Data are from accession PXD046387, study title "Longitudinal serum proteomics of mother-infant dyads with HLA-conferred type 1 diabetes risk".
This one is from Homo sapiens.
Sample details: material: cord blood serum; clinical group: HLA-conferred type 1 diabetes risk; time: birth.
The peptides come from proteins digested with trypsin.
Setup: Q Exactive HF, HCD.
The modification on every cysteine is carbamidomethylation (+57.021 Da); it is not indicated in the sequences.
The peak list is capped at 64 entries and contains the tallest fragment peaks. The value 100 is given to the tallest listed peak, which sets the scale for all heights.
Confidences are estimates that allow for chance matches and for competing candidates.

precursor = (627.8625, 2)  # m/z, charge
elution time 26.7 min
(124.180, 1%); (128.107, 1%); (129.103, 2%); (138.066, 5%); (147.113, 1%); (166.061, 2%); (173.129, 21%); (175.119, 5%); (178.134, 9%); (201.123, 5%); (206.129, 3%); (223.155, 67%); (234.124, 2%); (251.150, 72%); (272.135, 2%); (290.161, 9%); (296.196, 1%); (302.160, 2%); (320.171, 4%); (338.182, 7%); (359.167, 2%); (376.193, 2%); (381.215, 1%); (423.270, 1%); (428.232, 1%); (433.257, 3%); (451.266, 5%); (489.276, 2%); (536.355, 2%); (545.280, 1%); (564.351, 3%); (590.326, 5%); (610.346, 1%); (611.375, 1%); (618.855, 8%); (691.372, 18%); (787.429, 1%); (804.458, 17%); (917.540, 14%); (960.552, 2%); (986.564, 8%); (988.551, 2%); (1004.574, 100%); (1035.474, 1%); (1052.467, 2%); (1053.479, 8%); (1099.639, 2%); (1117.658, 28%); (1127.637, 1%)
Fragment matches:
| m/z | ion |
|---|---|
| 173.129 | internal-LS-28 |
| 175.119 | y1 |
| 201.123 | internal-LS |
| 223.155 | a2 |
| 251.150 | b2 |
| 272.135 | y2-17 |
| 320.171 | b3-18 |
| 338.182 | b3 |
| 359.167 | y3-17 |
| 376.193 | y3 |
| 423.270 | a4 |
| 433.257 | b4-18 |
| 451.266 | b4 |
| 489.276 | y4 |
| 536.355 | a5 |
| 564.351 | b5 |
| 590.326 | y5 |
| 618.855 | parent-18^2 |
| 691.372 | y6 |
| 787.429 | y7-17 |
| 804.458 | y7 |
| 917.540 | y8 |
| 986.564 | y9-18 |
| 1004.574 | y9 |
| 1099.639 | y10-18 |
| 1117.658 | y10 |
Best hit: HLSLLTTLSNR, probability 99%
Modifications: none; Chemical formula: C54H95N17O17; Error: +1.0 ppm; Share of listed intensity explained: 87%; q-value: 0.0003; Protein match: Vitamin D-binding protein (GC, P02774); Position in protein: 208-218